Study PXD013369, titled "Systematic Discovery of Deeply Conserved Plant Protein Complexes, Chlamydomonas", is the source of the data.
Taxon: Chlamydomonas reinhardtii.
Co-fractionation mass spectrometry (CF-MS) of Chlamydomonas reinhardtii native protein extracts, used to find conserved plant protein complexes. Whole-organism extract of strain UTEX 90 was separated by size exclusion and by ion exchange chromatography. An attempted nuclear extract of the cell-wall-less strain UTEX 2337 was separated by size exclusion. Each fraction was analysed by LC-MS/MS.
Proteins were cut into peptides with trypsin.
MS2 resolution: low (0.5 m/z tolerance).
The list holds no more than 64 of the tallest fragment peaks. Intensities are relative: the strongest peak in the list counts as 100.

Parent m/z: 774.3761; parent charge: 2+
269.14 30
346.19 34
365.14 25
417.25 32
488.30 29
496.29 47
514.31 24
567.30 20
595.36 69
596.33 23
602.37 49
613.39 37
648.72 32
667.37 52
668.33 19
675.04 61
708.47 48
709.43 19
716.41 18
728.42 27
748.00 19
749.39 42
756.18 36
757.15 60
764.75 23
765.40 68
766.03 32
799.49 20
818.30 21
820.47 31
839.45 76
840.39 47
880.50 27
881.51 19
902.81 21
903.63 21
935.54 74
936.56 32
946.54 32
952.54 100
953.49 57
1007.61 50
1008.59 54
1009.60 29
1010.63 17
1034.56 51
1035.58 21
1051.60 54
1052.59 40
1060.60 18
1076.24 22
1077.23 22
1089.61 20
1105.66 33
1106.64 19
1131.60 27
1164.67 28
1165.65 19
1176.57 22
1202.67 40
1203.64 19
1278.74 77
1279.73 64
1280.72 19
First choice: SAAAAAAVDAFNAAGNR
Posterior probability: 0.99
Formula: C64H102N22O23; Share of listed intensity explained: 40%; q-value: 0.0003; Protein's organism: Chlamydomonas reinhardtii; Neutral mass: 1546.738 Da
Peaks accounted for: y3+ at 346.19, y4+ at 417.25, y5+ at 488.30, b7-H2O+ at 496.29, b7+ at 514.31, b8-H2O+ at 595.36, b8-H2O+ 13C at 596.33, y6+ at 602.37, b8+ at 613.39, b9+ at 728.42, y7+ at 749.39, prec-H2O++ at 765.40, b10+ at 799.49, y8+ at 820.47, y9+ at 935.54, y9+ 13C at 936.56, b11+ at 946.54, y10+ at 1034.56, y10+ 13C at 1035.58, b12+ at 1060.60, y11+ at 1105.66, y11+ 13C at 1106.64, b13+ at 1131.60, y12+ at 1176.57, b14+ at 1202.67, b14+ 13C at 1203.64